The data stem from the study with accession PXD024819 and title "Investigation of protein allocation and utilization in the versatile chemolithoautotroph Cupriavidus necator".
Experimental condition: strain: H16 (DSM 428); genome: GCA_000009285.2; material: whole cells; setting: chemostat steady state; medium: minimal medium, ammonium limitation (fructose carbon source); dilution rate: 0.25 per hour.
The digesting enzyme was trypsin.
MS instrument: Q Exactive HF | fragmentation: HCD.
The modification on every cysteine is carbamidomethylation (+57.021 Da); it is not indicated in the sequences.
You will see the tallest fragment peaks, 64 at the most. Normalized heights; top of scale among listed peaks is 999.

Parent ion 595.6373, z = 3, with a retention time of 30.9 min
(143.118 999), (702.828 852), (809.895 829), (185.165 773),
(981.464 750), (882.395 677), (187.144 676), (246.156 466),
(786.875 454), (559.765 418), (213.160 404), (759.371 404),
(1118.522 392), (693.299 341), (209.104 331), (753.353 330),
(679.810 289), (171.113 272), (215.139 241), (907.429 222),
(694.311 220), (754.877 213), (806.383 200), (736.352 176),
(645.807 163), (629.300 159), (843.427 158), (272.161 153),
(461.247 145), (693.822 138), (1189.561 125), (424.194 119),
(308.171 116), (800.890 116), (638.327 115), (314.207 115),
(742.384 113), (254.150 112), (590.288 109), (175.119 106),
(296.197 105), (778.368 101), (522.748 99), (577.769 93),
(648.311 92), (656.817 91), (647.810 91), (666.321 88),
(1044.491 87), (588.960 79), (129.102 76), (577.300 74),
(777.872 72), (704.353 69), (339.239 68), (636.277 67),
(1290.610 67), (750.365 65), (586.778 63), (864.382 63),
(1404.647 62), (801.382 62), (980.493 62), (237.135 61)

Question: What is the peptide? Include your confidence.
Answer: {"VLTLADQHTIGGAM[Oxidation]DAR": "99%"}

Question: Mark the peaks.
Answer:
mz,ion
175.119,y1
246.156,y2
636.277,y6
693.299,y7
806.383,y8
907.429,y9
1044.491,y10
522.748,y10(2+)
586.778,y11(2+)
679.810,y13(2+)
736.352,y14(2+)
786.875,y15(2+)
213.160,b2
314.207,b3
629.300,y7-CH4SO
742.384,y8-CH4SO
843.427,y9-CH4SO
980.493,y10-CH4SO
577.769,y11-H2O(2+)
647.810,y13-CH4SO(2+)
754.877,y15-CH4SO(2+)
777.872,y15-H2O(2+)
778.368,y15-NH3(2+)
296.197,b3-H2O
704.353,b14-NH3(2+)
185.165,a2
254.150,int. TIG-H2O
272.161,int. TIG
648.311,y13-CH4SO(2+)+i

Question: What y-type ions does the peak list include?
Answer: y1, y2, y6, y7, y8, y9, y10, y11, y13, y14 and y15.

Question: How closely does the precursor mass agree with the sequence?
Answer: Since the calculated m/z is 595.6368, the error works out to +0.8 ppm.

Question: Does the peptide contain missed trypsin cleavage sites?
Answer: Zero.

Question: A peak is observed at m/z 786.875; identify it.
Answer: m/z 786.875 is assigned as y15(2+), that is, the last 15 residues (TLADQHTIGGAMDAR), charge 2+.